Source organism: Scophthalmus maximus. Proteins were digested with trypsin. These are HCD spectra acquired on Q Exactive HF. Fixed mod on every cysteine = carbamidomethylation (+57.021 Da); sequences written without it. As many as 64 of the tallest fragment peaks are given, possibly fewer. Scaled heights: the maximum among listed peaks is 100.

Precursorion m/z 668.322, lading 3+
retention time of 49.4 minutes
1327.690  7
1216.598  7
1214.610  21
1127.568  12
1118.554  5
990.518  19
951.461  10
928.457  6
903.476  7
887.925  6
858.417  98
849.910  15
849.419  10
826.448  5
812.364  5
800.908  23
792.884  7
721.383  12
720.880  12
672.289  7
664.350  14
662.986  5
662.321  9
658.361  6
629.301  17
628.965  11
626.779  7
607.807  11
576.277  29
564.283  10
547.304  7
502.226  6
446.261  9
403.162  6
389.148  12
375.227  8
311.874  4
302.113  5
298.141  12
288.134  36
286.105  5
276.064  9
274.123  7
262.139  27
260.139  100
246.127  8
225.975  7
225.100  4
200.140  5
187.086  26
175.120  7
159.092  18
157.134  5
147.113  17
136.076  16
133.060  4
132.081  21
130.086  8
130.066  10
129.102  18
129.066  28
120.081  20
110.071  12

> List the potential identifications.
TWDCLLSHSDQLTAIDK
Chance of being right: 0.99
Could also be: nothing close

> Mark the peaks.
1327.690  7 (y12+)
1216.598  7 (?)
1214.610  21 (y11+)
1127.568  12 (y10+)
1118.554  5 (?)
990.518  19 (y9+)
951.461  10 (y16++)
928.457  6 (?)
903.476  7 (y8+)
887.925  6 (?)
858.417  98 (y15++)
849.910  15 (y15-NH3++)
849.419  10 (y15-H2O++)
826.448  5 (?)
812.364  5 (?)
800.908  23 (y14++)
792.884  7 (?)
721.383  12 (y13++ M+1)
720.880  12 (y13++)
672.289  7 (b11++)
664.350  14 (y12++)
662.986  5 (?)
662.321  9 (precursor-H2O+++)
658.361  6 (?)
629.301  17 (?)
628.965  11 (?)
626.779  7 (?)
607.807  11 (y11++)
576.277  29 (?)
564.283  10 (y10++)
547.304  7 (y5+)
502.226  6 (?)
446.261  9 (y4+)
403.162  6 (b3+)
389.148  12 (internal DCL)
375.227  8 (y3+)
311.874  4 (?)
302.113  5 (internal WD)
298.141  12 (?)
288.134  36 (b2+)
286.105  5 (?)
276.064  9 (internal DC)
274.123  7 (internal CL)
262.139  27 (y2+)
260.139  100 (a2+)
246.127  8 (internal CL-CO)
225.975  7 (?)
225.100  4 (internal SH)
200.140  5 (?)
187.086  26 (?)
175.120  7 (?)
159.092  18 (imm W)
157.134  5 (?)
147.113  17 (y1+)
136.076  16 (?)
133.060  4 (?)
132.081  21 (?)
130.086  8 (y1-NH3+)
130.066  10 (?)
129.102  18 (y1-H2O+)
129.066  28 (?)
120.081  20 (?)
110.071  12 (imm H)